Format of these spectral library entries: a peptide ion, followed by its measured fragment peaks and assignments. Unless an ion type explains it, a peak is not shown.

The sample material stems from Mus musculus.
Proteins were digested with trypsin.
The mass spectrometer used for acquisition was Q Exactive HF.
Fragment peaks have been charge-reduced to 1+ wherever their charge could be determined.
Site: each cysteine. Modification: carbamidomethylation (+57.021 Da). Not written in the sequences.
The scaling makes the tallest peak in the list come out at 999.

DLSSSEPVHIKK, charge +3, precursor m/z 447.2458
201.124: 999 = a2
721.473: 256 = y6
129.103: 159 = y1-H2O
229.119: 121 = b2
147.077: 109 = int SS-CO
147.113: 97 = y1
175.072: 88 = int SS
244.093: 68 = int SSS-H2O
130.087: 67 = y1-NH3
110.072: 66 = imm. H
102.056: 59 = imm. E
525.352: 54 = y4
217.082: 51 = int SE
1111.613: 47 = y10
937.549: 46 = y8
275.208: 46 = y2
334.188: 46 = int PVH
157.061: 44 = int SS-H2O
199.072: 41 = int SE-H2O
189.087: 38 = int SE-CO
1024.581: 34 = y9
832.504: 29 = y7-H2O
575.369: 28 = int PVHIK
251.151: 25 = int HI
388.293: 25 = y3
850.516: 20 = y7
469.278: 18 = y8²⁺
262.104: 17 = int SSS
242.187: 16 = int IK
Reliability: 0.99

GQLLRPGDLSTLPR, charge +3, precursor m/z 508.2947
1337.794: 999 = y12
1224.709: 442 = y11
186.088: 342 = b2
169.061: 224 = b2-NH3
175.120: 161 = y1
573.338: 140 = y5
486.305: 131 = y4
686.422: 109 = y6
955.524: 104 = y9
272.172: 93 = y2
201.124: 76 = int LS
255.146: 64 = y2-NH3
242.151: 58 = int QL
199.181: 53 = int LL-CO
385.257: 50 = y3
1111.626: 47 = y10
837.461: 34 = b8
173.129: 34 = int LS-CO
383.278: 30 = int LLR
299.172: 28 = b3
187.145: 26 = int TL-CO
215.140: 23 = int TL
101.072: 22 = imm. Q
227.176: 20 = int LL
426.211: 19 = int RPGD
158.093: 18 = a2
Reliability: 0.99

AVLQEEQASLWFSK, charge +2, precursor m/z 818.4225
381.213: 999 = y3
171.113: 995 = b2
1224.592: 743 = y10
143.118: 671 = a2
234.145: 532 = y2
567.293: 276 = y4
680.378: 204 = y5
838.449: 163 = y7
Reliability: 0.99